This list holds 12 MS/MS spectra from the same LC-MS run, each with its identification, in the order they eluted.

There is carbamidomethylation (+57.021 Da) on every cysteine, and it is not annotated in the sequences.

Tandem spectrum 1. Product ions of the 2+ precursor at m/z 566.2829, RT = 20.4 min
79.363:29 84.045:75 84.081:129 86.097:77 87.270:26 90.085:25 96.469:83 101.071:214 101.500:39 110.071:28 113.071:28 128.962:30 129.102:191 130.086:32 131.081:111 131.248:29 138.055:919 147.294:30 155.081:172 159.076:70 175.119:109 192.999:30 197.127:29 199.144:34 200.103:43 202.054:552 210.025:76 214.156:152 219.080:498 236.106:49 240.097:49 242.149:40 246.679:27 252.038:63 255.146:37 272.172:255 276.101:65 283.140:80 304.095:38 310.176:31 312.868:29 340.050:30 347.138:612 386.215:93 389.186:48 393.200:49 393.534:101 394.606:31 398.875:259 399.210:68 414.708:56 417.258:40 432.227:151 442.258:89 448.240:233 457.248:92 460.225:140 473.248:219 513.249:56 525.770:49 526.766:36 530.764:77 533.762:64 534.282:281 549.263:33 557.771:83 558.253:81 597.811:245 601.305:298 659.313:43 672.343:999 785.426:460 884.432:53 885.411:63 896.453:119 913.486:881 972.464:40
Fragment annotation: {"175.119": "y1 +R", "272.172": "y2 +P", "386.215": "y3 +N", "473.248": "y4 +S", "601.305": "y5 +Q", "672.343": "y6 +A", "785.426": "y7 +I", "913.486": "y8 +Q", "457.248": "y8²⁺", "530.764": "y9²⁺ +M[Oxidation]", "219.080": "b2 +AM[Oxidation]", "347.138": "b3 +Q", "460.225": "b4 +I", "659.313": "b6 +AQ", "255.146": "y2-NH3", "896.453": "y8-NH3", "448.240": "y8-H2O²⁺", "155.081": "b2-CH4SO", "283.140": "b3-CH4SO", "513.249": "b5-H2O", "432.227": "a4", "534.282": "p-CH4SO²⁺", "557.771": "p-NH3²⁺", "200.103": "int(AQ)", "214.156": "int(QI-CO)", "242.149": "int(QI)", "276.101": "int(M[Oxidation]Q)", "389.186": "int(M[Oxidation]QI)", "84.045": "imm(Q-NH3)", "86.097": "imm(L/I)", "101.071": "imm(Q)"}
Leading candidate: AM[Oxidation]QIAQSNPR, 0.99
PTMs: oxidation on M2
Calculated monoisotopic mass: 1130.5502 Da
Backbone bonds with an ion: 9 of 9
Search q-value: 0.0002
Species: Pristionchus pacificus
Order taken from the database: none

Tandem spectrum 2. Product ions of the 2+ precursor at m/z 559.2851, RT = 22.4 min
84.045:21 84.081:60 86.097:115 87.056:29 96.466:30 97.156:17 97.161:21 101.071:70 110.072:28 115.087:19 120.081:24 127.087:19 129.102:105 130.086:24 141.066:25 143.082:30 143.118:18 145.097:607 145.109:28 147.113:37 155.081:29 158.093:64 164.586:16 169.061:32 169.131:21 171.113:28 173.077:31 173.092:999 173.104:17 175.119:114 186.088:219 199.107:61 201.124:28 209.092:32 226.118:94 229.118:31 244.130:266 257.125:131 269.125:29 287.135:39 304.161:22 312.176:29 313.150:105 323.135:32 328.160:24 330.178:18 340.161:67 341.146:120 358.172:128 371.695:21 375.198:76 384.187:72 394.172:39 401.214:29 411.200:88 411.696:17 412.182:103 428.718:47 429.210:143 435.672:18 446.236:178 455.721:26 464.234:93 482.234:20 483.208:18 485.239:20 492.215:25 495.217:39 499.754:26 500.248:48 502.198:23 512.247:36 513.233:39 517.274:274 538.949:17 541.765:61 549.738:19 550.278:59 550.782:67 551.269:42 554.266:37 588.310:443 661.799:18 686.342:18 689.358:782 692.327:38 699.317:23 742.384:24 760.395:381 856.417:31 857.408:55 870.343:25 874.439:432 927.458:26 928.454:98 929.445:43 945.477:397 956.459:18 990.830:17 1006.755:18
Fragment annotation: {"175.119": "y1 +R", "304.161": "y2 +E", "375.198": "y3 +A", "446.236": "y4 +A", "517.274": "y5 +A", "588.310": "y6 +A", "689.358": "y7 +T", "760.395": "y8 +A", "874.439": "y9 +N", "945.477": "y10 +A", "173.092": "b2 +TA", "244.130": "b3 +A", "358.172": "b4 +N", "429.210": "b5 +A", "158.093": "y1-NH3", "287.135": "y2-NH3", "500.248": "y5-NH3", "742.384": "y8-H2O", "371.695": "y8-H2O²⁺", "857.408": "y9-NH3", "428.718": "y9-H2O²⁺", "927.458": "y10-H2O", "928.454": "y10-NH3", "464.234": "y10-H2O²⁺", "499.754": "y11-H2O²⁺", "155.081": "b2-H2O", "226.118": "b3-H2O", "340.161": "b4-H2O", "341.146": "b4-NH3", "411.200": "b5-H2O", "412.182": "b5-NH3", "512.247": "b6-H2O", "513.233": "b6-NH3", "145.097": "a2", "330.178": "a4", "401.214": "a5", "550.278": "p-H2O²⁺", "115.087": "int(AA-CO)", "143.082": "int(AA)", "186.088": "int(AN)", "257.125": "int(AAN)", "328.160": "int(AANA)", "84.045": "imm(E-H2O)", "87.056": "imm(N)", "550.782": "p-H2O²⁺+i"}
Leading candidate: TAANATAAAAER, 0.99
PTMs: none
Calculated monoisotopic mass: 1116.5523 Da
Backbone bonds with an ion: 10 of 11
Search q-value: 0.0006
Species: Pristionchus pacificus
Order taken from the database: T1-A2

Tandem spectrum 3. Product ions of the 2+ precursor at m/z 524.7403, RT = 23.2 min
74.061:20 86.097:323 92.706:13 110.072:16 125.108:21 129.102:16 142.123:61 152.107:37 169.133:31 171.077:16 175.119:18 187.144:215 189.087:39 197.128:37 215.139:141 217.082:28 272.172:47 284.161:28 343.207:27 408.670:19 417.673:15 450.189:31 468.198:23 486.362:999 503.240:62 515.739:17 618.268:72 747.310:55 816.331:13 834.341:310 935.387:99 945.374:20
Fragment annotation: {"175.119": "y1 +R", "272.172": "y2 +P", "343.207": "y3 +A", "503.240": "y4 +C", "618.268": "y5 +D", "747.310": "y6 +E", "834.341": "y7 +S", "417.673": "y7²⁺", "935.387": "y8 +T", "468.198": "y8²⁺", "215.139": "b2 +LT", "816.331": "y7-H2O", "408.670": "y7-H2O²⁺", "197.128": "b2-H2O", "284.161": "b3-H2O", "187.144": "a2", "515.739": "p-H2O²⁺", "171.077": "int(TS-H2O)", "189.087": "int(TS)", "217.082": "int(SE)", "74.061": "imm(T)", "86.097": "imm(L/I)"}
Leading candidate: LTSEDCAPR, 0.99
PTMs: only the fixed ones
Calculated monoisotopic mass: 1047.4655 Da
Backbone bonds with an ion: 8 of 8
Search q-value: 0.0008
Species: Pristionchus pacificus
Order taken from the database: none

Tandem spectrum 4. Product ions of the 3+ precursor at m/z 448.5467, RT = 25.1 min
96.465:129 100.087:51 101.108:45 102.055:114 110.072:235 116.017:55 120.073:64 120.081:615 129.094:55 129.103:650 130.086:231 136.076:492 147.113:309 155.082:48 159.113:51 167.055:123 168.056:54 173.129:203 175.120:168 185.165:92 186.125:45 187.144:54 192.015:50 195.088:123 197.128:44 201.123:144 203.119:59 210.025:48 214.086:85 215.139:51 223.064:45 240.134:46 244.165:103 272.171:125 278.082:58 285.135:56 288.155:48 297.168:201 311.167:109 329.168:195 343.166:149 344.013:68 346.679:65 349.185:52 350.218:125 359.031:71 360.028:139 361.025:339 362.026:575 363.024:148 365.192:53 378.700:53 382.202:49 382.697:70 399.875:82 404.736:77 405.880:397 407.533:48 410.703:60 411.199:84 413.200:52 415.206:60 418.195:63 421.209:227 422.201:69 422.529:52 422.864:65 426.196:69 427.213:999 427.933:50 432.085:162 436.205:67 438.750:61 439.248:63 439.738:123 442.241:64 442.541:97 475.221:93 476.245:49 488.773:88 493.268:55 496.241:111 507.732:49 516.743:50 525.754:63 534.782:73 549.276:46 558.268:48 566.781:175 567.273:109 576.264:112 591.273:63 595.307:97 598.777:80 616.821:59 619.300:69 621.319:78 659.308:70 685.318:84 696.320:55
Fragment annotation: {"147.113": "y1 +K", "496.241": "y4 +TTM[Oxidation]", "659.308": "y5 +Y", "598.777": "y9²⁺", "685.318": "b5", "343.166": "b5²⁺", "475.221": "b7²⁺ +YT", "525.754": "b8²⁺ +T", "129.103": "y1-H2O", "130.086": "y1-NH3", "595.307": "y5-CH4SO", "566.781": "y9-CH4SO²⁺", "516.743": "b8-H2O²⁺", "427.213": "p-CH4SO³⁺", "442.541": "p-H2O³⁺", "101.108": "imm(K)", "110.072": "imm(H)", "120.081": "imm(F)", "136.076": "imm(Y)"}
Leading candidate: FM[Oxidation]RPHYTTM[Oxidation]K, 0.99
PTMs: oxidation on M2 and oxidation on M9
Calculated monoisotopic mass: 1342.6162 Da
Backbone bonds with an ion: 6 of 9
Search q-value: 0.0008
Species: Pristionchus pacificus
Order taken from the database: M2-H5

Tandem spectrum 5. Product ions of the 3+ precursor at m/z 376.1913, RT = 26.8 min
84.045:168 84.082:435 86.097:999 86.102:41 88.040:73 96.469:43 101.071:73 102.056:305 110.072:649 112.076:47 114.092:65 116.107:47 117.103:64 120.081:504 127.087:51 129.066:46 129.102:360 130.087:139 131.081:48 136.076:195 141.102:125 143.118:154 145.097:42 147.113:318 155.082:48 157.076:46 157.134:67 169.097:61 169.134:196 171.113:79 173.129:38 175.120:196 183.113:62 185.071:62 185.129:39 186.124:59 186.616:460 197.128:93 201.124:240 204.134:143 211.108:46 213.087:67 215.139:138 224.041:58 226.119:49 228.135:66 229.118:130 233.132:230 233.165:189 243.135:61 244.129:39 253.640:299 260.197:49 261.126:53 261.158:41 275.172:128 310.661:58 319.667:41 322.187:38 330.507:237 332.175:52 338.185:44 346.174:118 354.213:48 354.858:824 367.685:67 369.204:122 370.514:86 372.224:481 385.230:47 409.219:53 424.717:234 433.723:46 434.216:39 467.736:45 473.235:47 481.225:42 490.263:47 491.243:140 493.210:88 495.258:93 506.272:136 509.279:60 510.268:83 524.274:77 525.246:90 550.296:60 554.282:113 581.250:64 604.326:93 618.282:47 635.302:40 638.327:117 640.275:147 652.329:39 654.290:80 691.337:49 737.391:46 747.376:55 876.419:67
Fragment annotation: {"147.113": "y1 +K", "204.134": "y2 +G", "275.172": "y3 +A", "372.224": "y4 +P", "186.616": "y4²⁺", "509.279": "y5 +H", "638.327": "y6 +E", "319.667": "y6²⁺", "737.391": "y7 +V", "369.204": "y7²⁺", "433.723": "y8²⁺ +E", "490.263": "y9²⁺ +L", "261.126": "b2 +M[Oxidation]L", "618.282": "b5 +EVE", "129.102": "y1-H2O", "130.087": "y1-NH3", "186.124": "y2-H2O", "354.213": "y4-H2O", "310.661": "y6-H2O²⁺", "424.717": "y8-H2O²⁺", "197.128": "b2-CH4SO", "554.282": "b5-CH4SO", "691.337": "b6-CH4SO", "233.132": "a2", "354.858": "p-CH4SO³⁺", "370.514": "p-NH3³⁺", "226.119": "int(PAG)", "84.045": "imm(E-H2O)", "84.082": "imm(K-NH3)", "86.097": "imm(L/I)", "102.056": "imm(E)", "110.072": "imm(H)"}
Leading candidate: M[Oxidation]LEVEHPAGK, 0.99
PTMs: oxidation on M1
Calculated monoisotopic mass: 1125.5488 Da
Backbone bonds with an ion: 9 of 9
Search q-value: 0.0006
Species: Pristionchus pacificus
Order taken from the database: none

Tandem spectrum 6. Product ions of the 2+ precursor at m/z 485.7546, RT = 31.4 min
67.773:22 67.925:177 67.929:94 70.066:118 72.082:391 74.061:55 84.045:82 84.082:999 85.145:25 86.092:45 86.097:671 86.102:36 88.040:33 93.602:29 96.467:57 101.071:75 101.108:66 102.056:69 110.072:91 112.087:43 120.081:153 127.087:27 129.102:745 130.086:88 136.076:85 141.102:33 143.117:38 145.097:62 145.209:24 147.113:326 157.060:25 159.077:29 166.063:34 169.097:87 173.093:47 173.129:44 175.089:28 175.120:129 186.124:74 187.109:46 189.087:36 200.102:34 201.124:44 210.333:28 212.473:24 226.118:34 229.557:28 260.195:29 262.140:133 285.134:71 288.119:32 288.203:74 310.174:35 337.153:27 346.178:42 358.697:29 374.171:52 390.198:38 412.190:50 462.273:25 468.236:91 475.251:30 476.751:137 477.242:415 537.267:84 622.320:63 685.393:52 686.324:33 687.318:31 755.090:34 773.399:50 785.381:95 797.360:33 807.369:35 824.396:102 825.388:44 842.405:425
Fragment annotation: {"147.113": "y1 +K", "262.140": "y2 +D", "390.198": "y3 +Q", "537.267": "y4 +F", "785.381": "y6 +TF", "842.405": "y7 +G", "186.124": "b2 +KG", "824.396": "b7", "129.102": "y1-H2O", "130.086": "y1-NH3", "169.097": "b2-NH3", "346.178": "b6-H2O²⁺", "807.369": "b7-NH3", "101.108": "a1", "476.751": "p-H2O²⁺", "477.242": "p-NH3²⁺", "74.061": "imm(T)", "84.045": "imm(Q-NH3)", "84.082": "imm(K-NH3)", "88.040": "imm(D)", "101.071": "imm(Q)", "120.081": "imm(F)"}
Leading candidate: KGTFFQDK, 0.99
PTMs: none
Calculated monoisotopic mass: 969.4920 Da
Backbone bonds with an ion: 6 of 7
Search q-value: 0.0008
Species: Pristionchus pacificus
Order taken from the database: T3-F4

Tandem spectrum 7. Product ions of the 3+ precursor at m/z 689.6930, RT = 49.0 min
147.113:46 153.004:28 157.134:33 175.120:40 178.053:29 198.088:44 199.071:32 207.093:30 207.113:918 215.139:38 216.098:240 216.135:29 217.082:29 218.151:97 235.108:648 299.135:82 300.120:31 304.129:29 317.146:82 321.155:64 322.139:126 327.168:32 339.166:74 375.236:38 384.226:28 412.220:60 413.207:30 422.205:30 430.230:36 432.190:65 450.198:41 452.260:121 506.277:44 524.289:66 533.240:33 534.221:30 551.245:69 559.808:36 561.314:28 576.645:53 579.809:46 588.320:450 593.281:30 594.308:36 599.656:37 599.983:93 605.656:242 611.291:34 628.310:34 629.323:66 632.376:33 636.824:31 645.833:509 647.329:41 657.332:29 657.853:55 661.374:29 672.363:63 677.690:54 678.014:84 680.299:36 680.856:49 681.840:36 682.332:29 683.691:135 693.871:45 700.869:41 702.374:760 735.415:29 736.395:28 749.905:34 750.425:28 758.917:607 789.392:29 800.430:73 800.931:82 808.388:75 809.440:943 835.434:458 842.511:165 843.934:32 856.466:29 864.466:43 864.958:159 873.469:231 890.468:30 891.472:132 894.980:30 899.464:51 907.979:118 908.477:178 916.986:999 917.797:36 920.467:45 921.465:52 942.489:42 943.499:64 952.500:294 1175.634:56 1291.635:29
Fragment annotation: {"147.113": "y1 +K", "218.151": "y2 +A", "452.260": "y4 +PH", "891.472": "y9", "524.289": "y10²⁺ +R", "559.808": "y11²⁺ +A", "1175.634": "y12 +G", "588.320": "y12²⁺", "645.833": "y13²⁺ +D", "702.374": "y14²⁺ +L", "758.917": "y15²⁺ +L", "809.440": "y16²⁺ +T", "873.469": "y17²⁺ +Q", "916.986": "y18²⁺ +S", "952.500": "y19²⁺ +A", "235.108": "b2 +YA", "322.139": "b3 +S", "450.198": "b4 +Q", "551.245": "b5 +T", "636.824": "y13-H2O²⁺", "749.905": "y15-H2O²⁺", "800.430": "y16-H2O²⁺", "800.931": "y16-NH3²⁺", "864.466": "y17-H2O²⁺", "864.958": "y17-NH3²⁺", "907.979": "y18-H2O²⁺", "908.477": "y18-NH3²⁺", "943.499": "y19-H2O²⁺", "304.129": "b3-H2O", "432.190": "b4-H2O", "533.240": "b5-H2O", "534.221": "b5-NH3", "657.332": "b13-NH3²⁺", "207.113": "a2", "422.205": "a4", "683.691": "p-H2O³⁺", "198.088": "int(SQ-H2O)", "215.139": "int(TL)", "216.098": "int(SQ)", "299.135": "int(SQT-H2O)", "317.146": "int(SQT)", "339.166": "int(PGPS)", "430.230": "int(SQTL)"}
Leading candidate: YASQTLLDGARPGPSTPHAK, 0.99
PTMs: none
Calculated monoisotopic mass: 2066.0545 Da
Backbone bonds with an ion: 14 of 19
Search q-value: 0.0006
Species: Pristionchus pacificus
Order taken from the database: P12-T16, P17-H18

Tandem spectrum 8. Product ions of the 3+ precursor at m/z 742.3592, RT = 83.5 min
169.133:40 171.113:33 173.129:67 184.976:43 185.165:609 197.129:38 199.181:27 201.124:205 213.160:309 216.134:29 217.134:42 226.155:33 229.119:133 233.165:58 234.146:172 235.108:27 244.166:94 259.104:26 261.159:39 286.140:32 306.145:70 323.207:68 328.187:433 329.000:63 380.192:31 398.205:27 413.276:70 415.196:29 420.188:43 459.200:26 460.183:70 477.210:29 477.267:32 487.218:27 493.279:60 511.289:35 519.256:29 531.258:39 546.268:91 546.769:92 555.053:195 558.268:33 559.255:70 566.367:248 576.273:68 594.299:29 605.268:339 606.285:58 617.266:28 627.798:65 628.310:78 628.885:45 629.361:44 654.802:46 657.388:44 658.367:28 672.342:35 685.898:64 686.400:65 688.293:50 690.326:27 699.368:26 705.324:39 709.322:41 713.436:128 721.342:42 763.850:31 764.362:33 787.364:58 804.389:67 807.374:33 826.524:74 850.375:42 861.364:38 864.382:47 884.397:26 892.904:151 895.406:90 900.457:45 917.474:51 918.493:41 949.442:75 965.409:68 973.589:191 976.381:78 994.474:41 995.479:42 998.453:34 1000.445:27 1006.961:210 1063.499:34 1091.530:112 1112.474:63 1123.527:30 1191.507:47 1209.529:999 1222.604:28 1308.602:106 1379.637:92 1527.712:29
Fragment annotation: {"234.146": "y2 +SK", "477.267": "y4 +KD", "721.342": "y6 +DE", "850.375": "y7 +E", "965.409": "y8 +D", "1112.474": "y9 +F", "1209.529": "y10 +P", "605.268": "y10²⁺", "1308.602": "y11 +V", "654.802": "y11²⁺", "1379.637": "y12 +A", "690.326": "y12²⁺", "763.850": "y13²⁺ +F", "807.374": "y14²⁺ +S", "892.904": "y16²⁺ +GN", "949.442": "y17²⁺ +I", "1006.961": "y18²⁺ +D", "1063.499": "y19²⁺ +L", "213.160": "b2 +VL", "328.187": "b3 +D", "699.368": "b7", "917.474": "b9 +FA", "216.134": "y2-H2O", "1191.507": "y10-H2O", "884.397": "y16-NH3²⁺", "998.453": "y18-NH3²⁺", "900.457": "b9-NH3", "185.165": "a2", "169.133": "int(VP-CO)", "171.113": "int(IG)", "197.129": "int(VP)", "201.124": "int(LD-CO)", "229.119": "int(LD)", "235.108": "int(SF)", "259.104": "int(GNS)", "286.140": "int(DIG)", "306.145": "int(SFA)", "420.188": "int(NSFA)"}
Leading candidate: VLDIGNSFAVPFDEDEKDSK, 0.99
PTMs: none
Calculated monoisotopic mass: 2224.0536 Da
Backbone bonds with an ion: 15 of 19
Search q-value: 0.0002
Species: Pristionchus pacificus
Order taken from the database: G5-N6, D15-E16, K17-D18, S19-K20

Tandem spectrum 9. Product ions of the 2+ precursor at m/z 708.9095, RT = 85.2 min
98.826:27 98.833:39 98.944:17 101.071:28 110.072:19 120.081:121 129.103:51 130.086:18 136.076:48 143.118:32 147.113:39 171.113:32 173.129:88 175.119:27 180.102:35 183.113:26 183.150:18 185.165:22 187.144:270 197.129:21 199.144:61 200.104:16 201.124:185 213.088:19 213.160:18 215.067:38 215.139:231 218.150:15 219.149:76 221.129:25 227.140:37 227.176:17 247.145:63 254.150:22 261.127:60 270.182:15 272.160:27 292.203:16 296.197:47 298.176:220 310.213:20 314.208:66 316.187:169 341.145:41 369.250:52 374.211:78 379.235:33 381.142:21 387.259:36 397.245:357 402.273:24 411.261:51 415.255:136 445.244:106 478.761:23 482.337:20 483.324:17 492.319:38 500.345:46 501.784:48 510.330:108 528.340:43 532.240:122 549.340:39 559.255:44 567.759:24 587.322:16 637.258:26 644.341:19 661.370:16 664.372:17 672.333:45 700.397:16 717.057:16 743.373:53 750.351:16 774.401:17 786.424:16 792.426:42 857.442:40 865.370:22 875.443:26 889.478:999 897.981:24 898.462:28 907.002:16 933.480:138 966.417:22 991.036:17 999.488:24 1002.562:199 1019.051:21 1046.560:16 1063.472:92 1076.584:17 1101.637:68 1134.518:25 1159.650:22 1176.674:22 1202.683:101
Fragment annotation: {"147.113": "y1 +K", "218.150": "y2 +A", "402.273": "y4 +AL", "549.340": "y5 +F", "664.372": "y6 +D", "792.426": "y8 +GA", "889.478": "y9 +P", "445.244": "y9²⁺", "1002.562": "y10 +L", "501.784": "y10²⁺", "1101.637": "y11 +V", "1202.683": "y12 +T", "215.139": "b2 +TL", "316.187": "b3 +T", "415.255": "b4 +V", "528.340": "b5 +L", "129.103": "y1-H2O", "130.086": "y1-NH3", "201.124": "y2-NH3", "314.208": "y3-NH3", "197.129": "b2-H2O", "298.176": "b3-H2O", "397.245": "b4-H2O", "510.330": "b5-H2O", "187.144": "a2", "387.259": "a4", "500.345": "a5", "700.397": "p-NH3²⁺", "185.165": "int(VL-CO)", "213.160": "int(VL)", "310.213": "int(VLP)", "341.145": "int(PGAD)", "411.261": "int(TVLP)", "559.255": "int(PGADFA)", "120.081": "imm(F)"}
Leading candidate: TLTVLPGADFALAK, 0.99
PTMs: none
Calculated monoisotopic mass: 1415.8024 Da
Backbone bonds with an ion: 10 of 13
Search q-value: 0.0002
Species: Pristionchus pacificus
Order taken from the database: T1-L2, G7-A8, A11-L12

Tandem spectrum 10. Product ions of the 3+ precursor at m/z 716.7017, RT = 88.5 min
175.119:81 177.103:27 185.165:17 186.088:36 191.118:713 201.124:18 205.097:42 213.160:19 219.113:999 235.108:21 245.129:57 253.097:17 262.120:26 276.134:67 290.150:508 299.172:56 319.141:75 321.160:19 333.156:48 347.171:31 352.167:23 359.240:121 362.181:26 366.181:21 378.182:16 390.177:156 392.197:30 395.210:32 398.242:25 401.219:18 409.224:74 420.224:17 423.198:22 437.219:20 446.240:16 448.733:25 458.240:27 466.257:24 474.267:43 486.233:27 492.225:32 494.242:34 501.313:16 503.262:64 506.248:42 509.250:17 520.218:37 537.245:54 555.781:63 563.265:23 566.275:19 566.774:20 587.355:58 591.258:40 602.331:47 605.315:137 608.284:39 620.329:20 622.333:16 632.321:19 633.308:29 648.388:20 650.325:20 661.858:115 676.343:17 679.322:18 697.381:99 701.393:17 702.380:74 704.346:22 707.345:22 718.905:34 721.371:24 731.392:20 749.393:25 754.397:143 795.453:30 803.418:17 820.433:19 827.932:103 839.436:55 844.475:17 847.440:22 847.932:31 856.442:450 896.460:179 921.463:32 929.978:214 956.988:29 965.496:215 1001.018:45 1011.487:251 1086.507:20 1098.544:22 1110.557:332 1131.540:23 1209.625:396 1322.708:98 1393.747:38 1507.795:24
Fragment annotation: {"175.119": "y1 +R", "359.240": "y3 +AL", "474.267": "y4 +D", "587.355": "y5 +I", "702.380": "y6 +D", "839.436": "y7 +H", "420.224": "y7²⁺", "896.460": "y8 +G", "448.733": "y8²⁺", "1011.487": "y9 +D", "506.248": "y9²⁺", "1110.557": "y10 +V", "555.781": "y10²⁺", "1209.625": "y11 +V", "605.315": "y11²⁺", "1322.708": "y12 +I", "661.858": "y12²⁺", "1393.747": "y13 +A", "697.381": "y13²⁺", "1507.795": "y14 +N", "754.397": "y14²⁺", "827.932": "y15²⁺ +F", "856.442": "y16²⁺ +G", "929.978": "y17²⁺ +F", "965.496": "y18²⁺ +A", "1001.018": "y19²⁺ +A", "219.113": "b2 +FA", "290.150": "b3 +A", "437.219": "b4 +F", "494.242": "b5 +G", "847.440": "y16-H2O²⁺", "847.932": "y16-NH3²⁺", "956.988": "y18-NH3²⁺", "921.463": "b9-H2O", "191.118": "a2", "409.224": "a4", "177.103": "int(FG-CO)", "185.165": "int(IV-CO)", "186.088": "int(NA)", "205.097": "int(FG)", "213.160": "int(IV)", "262.120": "int(FN)", "276.134": "int(AFG)", "299.172": "int(NAI)", "319.141": "int(GFN)", "333.156": "int(FNA)", "347.171": "int(AAFG)", "352.167": "int(FGF)", "390.177": "int(GFNA)", "398.242": "int(NAIV)", "423.198": "int(GHDI)", "446.240": "int(FNAI)"}
Leading candidate: FAAFGFNAIVVDGHDIDALR, 0.99
PTMs: none
Calculated monoisotopic mass: 2147.0800 Da
Backbone bonds with an ion: 18 of 19
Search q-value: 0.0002
Species: Pristionchus pacificus
Order taken from the database: A18-L19

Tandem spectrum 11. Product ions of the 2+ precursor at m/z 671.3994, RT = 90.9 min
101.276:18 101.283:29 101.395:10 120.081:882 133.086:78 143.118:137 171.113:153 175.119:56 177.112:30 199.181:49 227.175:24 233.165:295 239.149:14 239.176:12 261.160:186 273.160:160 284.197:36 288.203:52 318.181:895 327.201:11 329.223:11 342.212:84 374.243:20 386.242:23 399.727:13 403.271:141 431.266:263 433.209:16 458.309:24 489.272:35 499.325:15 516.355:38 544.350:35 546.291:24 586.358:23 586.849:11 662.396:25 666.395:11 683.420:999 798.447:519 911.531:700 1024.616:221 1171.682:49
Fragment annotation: {"175.119": "y1 +R", "288.203": "y2 +L", "458.309": "y4 +GI", "683.420": "y6 +PQ", "342.212": "y6²⁺", "798.447": "y7 +D", "399.727": "y7²⁺", "911.531": "y8 +I", "1024.616": "y9 +I", "1171.682": "y10 +F", "171.113": "b2 +GL", "318.181": "b3 +F", "431.266": "b4 +I", "544.350": "b5 +I", "666.395": "y6-NH3", "143.118": "a2", "403.271": "a4", "516.355": "a5", "662.396": "p-H2O²⁺", "199.181": "int(II-CO)", "227.175": "int(II)", "233.165": "int(LF-CO)", "261.160": "int(LF)", "284.197": "int(GIL)", "374.243": "int(LFI)", "489.272": "int(FIID)", "120.081": "imm(F)"}
Leading candidate: GLFIIDPQGILR, 0.99
PTMs: none
Calculated monoisotopic mass: 1340.7816 Da
Backbone bonds with an ion: 8 of 11
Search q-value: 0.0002
Species: Pristionchus pacificus
Order taken from the database: G1-L2, P7-Q8, G9-I10

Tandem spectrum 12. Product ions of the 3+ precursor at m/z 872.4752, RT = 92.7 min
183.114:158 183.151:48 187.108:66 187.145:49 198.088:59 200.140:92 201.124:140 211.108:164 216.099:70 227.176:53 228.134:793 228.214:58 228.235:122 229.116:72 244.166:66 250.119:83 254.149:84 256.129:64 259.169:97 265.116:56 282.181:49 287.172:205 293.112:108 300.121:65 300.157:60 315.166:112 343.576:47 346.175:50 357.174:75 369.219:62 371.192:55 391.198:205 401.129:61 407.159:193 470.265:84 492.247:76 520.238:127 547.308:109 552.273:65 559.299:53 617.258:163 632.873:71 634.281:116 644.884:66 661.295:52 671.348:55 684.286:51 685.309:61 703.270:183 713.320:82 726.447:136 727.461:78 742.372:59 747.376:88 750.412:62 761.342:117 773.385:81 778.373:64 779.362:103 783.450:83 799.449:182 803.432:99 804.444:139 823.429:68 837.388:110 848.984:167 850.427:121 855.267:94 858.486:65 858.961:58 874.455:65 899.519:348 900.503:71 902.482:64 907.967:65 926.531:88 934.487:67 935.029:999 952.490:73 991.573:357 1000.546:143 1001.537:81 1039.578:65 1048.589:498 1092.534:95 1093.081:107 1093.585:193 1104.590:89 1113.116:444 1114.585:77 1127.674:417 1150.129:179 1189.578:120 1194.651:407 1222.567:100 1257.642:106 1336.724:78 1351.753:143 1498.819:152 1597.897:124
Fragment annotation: {"547.308": "y5", "804.444": "y8 +GTV", "1127.674": "y11 +PLI", "632.873": "y12²⁺ +H", "1351.753": "y13 +S", "1498.819": "y14 +F", "1597.897": "y15 +V", "799.449": "y15²⁺", "848.984": "y16²⁺ +V", "899.519": "y17²⁺ +T", "935.029": "y18²⁺ +A", "991.573": "y19²⁺ +I", "1048.589": "y20²⁺ +N", "1113.116": "y21²⁺ +E", "1194.651": "y22²⁺ +Y", "228.134": "b2 +LN", "391.198": "b3 +Y", "520.238": "b4 +E", "634.281": "b5 +N", "747.376": "b6 +I", "900.503": "y9-NH3", "1039.578": "y20-H2O²⁺", "1104.590": "y21-NH3²⁺", "211.108": "b2-NH3", "617.258": "b5-NH3", "200.140": "a2", "492.247": "a4", "183.114": "int(TV-H2O)", "201.124": "int(TV)", "227.176": "int(LI)", "293.112": "int(YE)", "315.166": "int(GTVG)", "357.174": "int(ENI)", "407.159": "int(NYE)"}
Leading candidate: LNYENIATVVFSHPLIGTVGLTEK, 0.99
PTMs: none
Calculated monoisotopic mass: 2614.4007 Da
Backbone bonds with an ion: 14 of 23
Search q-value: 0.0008
Species: Pristionchus pacificus
Order taken from the database: L1-N2, P14-I16, G17-V19, G20-K24

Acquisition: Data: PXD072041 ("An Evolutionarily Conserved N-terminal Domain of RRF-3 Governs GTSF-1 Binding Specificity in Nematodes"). The study covers Caenorhabditis briggsae and Pristionchus pacificus. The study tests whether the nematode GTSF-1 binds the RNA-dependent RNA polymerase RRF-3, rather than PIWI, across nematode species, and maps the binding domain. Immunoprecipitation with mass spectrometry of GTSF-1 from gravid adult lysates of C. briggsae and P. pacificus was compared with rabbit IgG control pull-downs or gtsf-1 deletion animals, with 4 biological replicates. Conditions of this sample: material: whole animals (gravid adults); genotype: wild type; treatment: IgG control (rabbit IgG); time: adult; extract: immunoprecipitation. Digestion was done with trypsin. The fragmentation method was HCD, and the measurements were made on Q Exactive Plus.